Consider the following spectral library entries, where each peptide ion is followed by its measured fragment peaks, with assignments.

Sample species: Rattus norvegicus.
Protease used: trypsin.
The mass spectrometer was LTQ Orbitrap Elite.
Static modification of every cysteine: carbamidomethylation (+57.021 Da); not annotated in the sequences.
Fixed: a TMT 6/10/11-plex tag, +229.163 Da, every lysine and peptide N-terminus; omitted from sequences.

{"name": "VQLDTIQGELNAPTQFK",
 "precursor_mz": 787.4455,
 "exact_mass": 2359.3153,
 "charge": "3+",
 "ms2": {"101.071": [22, "imm(Q)"], "120.081": [42, "imm(F)"], "158.092": 13, "175.119": 38, "183.149": 12, "186.087": 14, "198.087": 15, "230.170": [85, "intact tag"], "255.145": 17, "298.103": 12, "317.202": 26, "327.166": [12, "internal PTQ"], "329.239": [14, "b1"], "365.209": 15, "376.276": [100, "y1"], "393.732": 13, "403.251": 13, "425.257": [16, "y5^2"], "431.245": 83, "440.262": 54, "455.262": 33, "457.296": [19, "b2"], "472.289": 21, "489.359": 53, "516.300": 13, "516.334": 63, "523.344": [41, "y2"], "528.770": 17, "537.275": 18, "542.818": 14, "544.329": 62, "570.386": [14, "b3"], "618.403": 36, "630.342": [44, "y9-NH3^2"], "651.404": [25, "y3"], "685.408": [48, "b4"], "689.440": 44, "729.409": 49, "743.974": 23, "744.477": 25, "752.451": [26, "y4"], "760.477": 31, "768.443": [20, "b5-H2O"], "776.440": 21, "778.960": 18, "849.503": [98, "y5"], "858.453": 44, "899.540": [41, "b6"], "944.574": 13, "986.525": 21, "1002.598": 15, "1027.616": 21, "1029.610": 99, "1034.606": 15, "1055.535": 20, "1073.563": 15, "1084.623": [19, "b8"], "1132.602": 16, "1213.665": [20, "b9"], "1414.829": 18, "1415.812": 28, "1416.811": 32, "1417.821": 36, "1419.853": 13}}
How sure: 99%

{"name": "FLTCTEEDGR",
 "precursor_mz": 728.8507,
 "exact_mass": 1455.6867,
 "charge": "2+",
 "ms2": {"102.055": [4, "imm(E)"], "110.071": 7, "112.087": [5, "imm(R-NH3)"], "115.087": 4, "120.081": [4, "imm(F)"], "158.092": [11, "y1-NH3"], "175.119": [19, "y1"], "175.156": 4, "176.159": 5, "186.153": 4, "188.160": 5, "215.114": [9, "y2-NH3"], "229.166": 3, "230.170": [73, "intact tag"], "232.140": [100, "y2"], "248.180": 5, "330.141": [5, "y3-NH3"], "331.217": 4, "347.167": [11, "y3"], "349.244": [16, "a1"], "359.213": 11, "372.219": 4, "376.276": 16, "377.238": [29, "b1"], "429.089": 4, "445.770": 14, "459.184": [3, "y4-NH3"], "462.328": [5, "a2"], "476.212": [9, "y4"], "490.323": [13, "b2"], "506.281": 4, "514.318": 3, "573.358": [3, "b3-H2O"], "591.371": [10, "b3"], "634.340": 9, "660.393": 5, "664.386": 6, "695.912": 3, "697.393": 4, "706.303": [3, "y6"], "706.839": 5, "720.345": [4, "precursor-NH3^2"], "722.375": 3, "723.409": [5, "a4"], "751.400": [10, "b4"], "821.446": 3, "824.456": [4, "a5"], "852.449": [8, "b5"], "866.332": [6, "y7"], "894.444": 3, "967.381": [16, "y8"], "981.492": [12, "b6"], "1079.514": 4, "1080.462": [15, "y9"], "1225.559": [18, "b8"], "1227.528": 9, "1258.557": 3, "1280.646": 3, "1282.542": 6, "1284.570": 4, "1297.663": 5, "1298.583": 12, "1299.561": 22, "1301.571": 25}}
How sure: 99%

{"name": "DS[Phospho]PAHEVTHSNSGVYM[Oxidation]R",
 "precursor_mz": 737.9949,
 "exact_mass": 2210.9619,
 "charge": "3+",
 "ms2": {"100.087": 9, "110.071": [100, "imm(H)"], "136.076": [8, "imm(Y)"], "175.119": [22, "y1"], "225.099": [7, "internal HS"], "230.170": [21, "intact tag"], "239.114": [13, "internal TH"], "267.109": [9, "internal HE"], "345.197": [23, "b1"], "360.187": [10, "b5-H3PO4^2"], "369.192": 11, "395.179": 28, "409.176": [40, "b5^2"], "414.219": [56, "b2-H3PO4"], "421.221": [9, "y3-CH4SO"], "424.708": [17, "b6-H3PO4^2"], "432.232": 6, "433.714": 21, "435.199": [8, "internal PAHE"], "453.265": 11, "459.700": 16, "473.697": [45, "b6^2"], "474.247": [7, "b7-H3PO4^2"], "492.740": 6, "501.741": 15, "509.233": 11, "512.196": [27, "b2"], "515.762": 10, "524.766": [9, "b8-H3PO4^2"], "554.321": 6, "564.751": [10, "b8-H2O^2"], "577.315": 7, "582.309": [17, "b4-H3PO4"], "600.321": 15, "652.292": [13, "a4"], "656.854": 16, "664.341": [12, "y6-CH4SO"], "677.999": 8, "680.286": [28, "b4"], "684.003": 13, "688.849": 13, "689.371": 7, "690.005": 11, "716.663": [8, "precursor-CH4SO^3"], "719.369": [10, "b5-H3PO4"], "734.853": 11, "778.385": [24, "y7-CH4SO"], "817.344": [9, "b5"], "842.380": [8, "y7"], "848.409": [10, "b6-H3PO4"], "860.442": 8, "865.417": [59, "y8-CH4SO"], "929.412": [18, "y8"], "930.432": 7, "1002.475": [32, "y9-CH4SO"], "1030.516": 13, "1048.545": 7, "1066.487": 6, "1103.523": [38, "y10-CH4SO"], "1128.517": 8, "1167.524": [8, "y10"], "1202.595": [13, "y11-CH4SO"], "1203.617": 7, "1331.667": 9}}
How sure: 99%

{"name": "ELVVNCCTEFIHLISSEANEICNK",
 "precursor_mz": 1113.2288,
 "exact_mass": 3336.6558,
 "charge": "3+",
 "ms2": {"102.055": [7, "imm(E)"], "110.071": [100, "imm(H)"], "120.081": [29, "imm(F)"], "133.043": [13, "imm(C(cam))"], "136.075": 7, "167.081": 6, "175.119": 16, "176.160": 8, "223.156": [18, "internal IH-CO"], "230.170": [75, "intact tag"], "251.150": [28, "internal IH"], "331.218": [7, "a1"], "359.213": [19, "b1"], "364.236": [14, "internal IHL"], "376.276": [31, "y1"], "401.255": 9, "427.141": 7, "472.296": [25, "b2"], "472.759": 7, "490.318": [17, "y2"], "548.787": 19, "557.792": 16, "571.365": [51, "b3"], "572.405": 13, "613.809": 6, "650.351": [41, "y3"], "658.813": 12, "665.208": 7, "670.435": [44, "b4"], "763.435": [20, "y4"], "764.279": 7, "784.477": [27, "b5"], "852.436": 8, "852.933": 13, "866.423": [36, "b12^2"], "872.458": [7, "y13^2"], "892.487": [9, "y5"], "922.969": [14, "b13^2"], "944.509": [19, "b6"], "1006.523": [16, "y6"], "1077.560": [18, "y7"], "1104.560": 7, "1205.601": [9, "b8"], "1206.598": [13, "y8"], "1207.616": 8, "1289.661": 7, "1293.636": [19, "y9"], "1294.665": 12, "1306.664": 7, "1334.630": [41, "b9"], "1380.664": [43, "y10"], "1481.700": [38, "b10"], "1483.729": 9, "1493.783": 25, "1494.749": 20, "1495.787": 8, "1566.824": 8, "1594.788": [30, "b11"], "1595.824": 16, "1606.876": 13, "1607.842": 16, "1743.946": 9, "1744.928": 10, "1750.351": 6}}
How sure: 99%

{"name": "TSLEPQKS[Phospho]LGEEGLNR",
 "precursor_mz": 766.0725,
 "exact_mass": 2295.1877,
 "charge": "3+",
 "ms2": {"102.055": [2, "imm(E)"], "110.071": 4, "112.087": [3, "imm(R-NH3)"], "158.092": [3, "y1-NH3"], "173.150": 3, "175.119": [18, "y1"], "175.156": 2, "176.160": 3, "188.160": 2, "230.170": [29, "intact tag"], "255.109": 2, "272.136": [5, "y2-NH3"], "273.213": 2, "289.162": [2, "y2"], "301.208": 4, "303.223": [2, "a1"], "331.218": [7, "b1"], "352.199": 2, "369.225": 5, "376.275": 4, "418.250": [7, "b2"], "459.268": [9, "y4"], "466.277": 2, "503.340": [3, "a3"], "531.335": [8, "b3"], "586.341": 2, "588.311": [6, "y5"], "607.878": 2, "621.878": [6, "b7^2"], "632.382": [5, "a4"], "656.388": [7, "b8-H3PO4^2"], "657.375": [3, "y10-H3PO4^2"], "660.377": [22, "b4"], "665.389": 3, "698.929": 2, "712.932": [3, "b9-H3PO4^2"], "716.879": 8, "718.739": 2, "725.887": 4, "727.408": 9, "733.077": 7, "733.412": [100, "precursor-H3PO4^3"], "739.079": 3, "739.415": [33, "b5-H2O"], "769.929": [17, "y12-H3PO4^2"], "774.374": [5, "y7"], "778.935": 5, "805.962": [4, "b11-H3PO4^2"], "834.453": [2, "y13-H3PO4^2"], "870.485": [4, "b12-H3PO4^2"], "887.460": [5, "y8"], "898.995": [5, "b13-H3PO4^2"], "934.511": [3, "y15-H3PO4^2"], "956.476": [4, "y9-H3PO4"], "985.032": 5, "1004.534": 2, "1012.046": 3, "1012.548": 6, "1020.550": 7, "1021.051": 15, "1029.554": 2, "1030.057": 4, "1381.724": 2, "1383.738": 2}}
How sure: 99%

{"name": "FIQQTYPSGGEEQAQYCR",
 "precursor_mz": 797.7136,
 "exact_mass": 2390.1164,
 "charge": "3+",
 "ms2": {"101.071": [17, "imm(Q)"], "136.076": [100, "imm(Y)"], "157.097": [18, "internal PS-CO"], "167.082": [6, "internal PS-H2O"], "175.119": [16, "y1"], "185.092": [14, "internal PS"], "212.103": 12, "230.170": [64, "intact tag"], "232.141": 6, "240.098": 10, "248.181": 10, "301.209": 8, "309.695": 11, "318.123": [8, "y2-NH3"], "323.135": 7, "335.151": [8, "y2"], "376.275": 22, "377.239": [26, "b1"], "402.259": 7, "415.244": 9, "424.249": 6, "429.092": 7, "462.331": [10, "a2"], "490.323": [53, "b2"], "498.214": [19, "y3"], "507.351": 12, "587.353": 6, "590.392": [6, "a3"], "618.381": [75, "b3"], "626.272": [11, "y4"], "635.413": 6, "697.310": [18, "y5"], "718.443": [13, "a4"], "746.440": [36, "b4"], "764.477": 8, "764.971": 35, "766.426": 6, "803.473": 11, "819.507": 8, "825.380": 17, "829.477": [28, "b5-H2O"], "847.488": [44, "b5"], "954.412": [15, "y7"], "955.428": 6, "982.560": [14, "a6"], "1010.551": [14, "b6"], "1011.573": 6, "1140.479": [12, "y9"], "1141.502": 7, "1193.651": 6, "1194.664": 6, "1197.496": [24, "y10"], "1284.559": 25, "1294.699": 6, "1363.610": 9, "1381.448": 8, "1381.617": 70, "1382.585": 37, "1383.622": 11, "1436.797": 7, "1437.788": 13, "1438.759": 15, "1439.793": 6, "1440.795": 8}}
How sure: 99%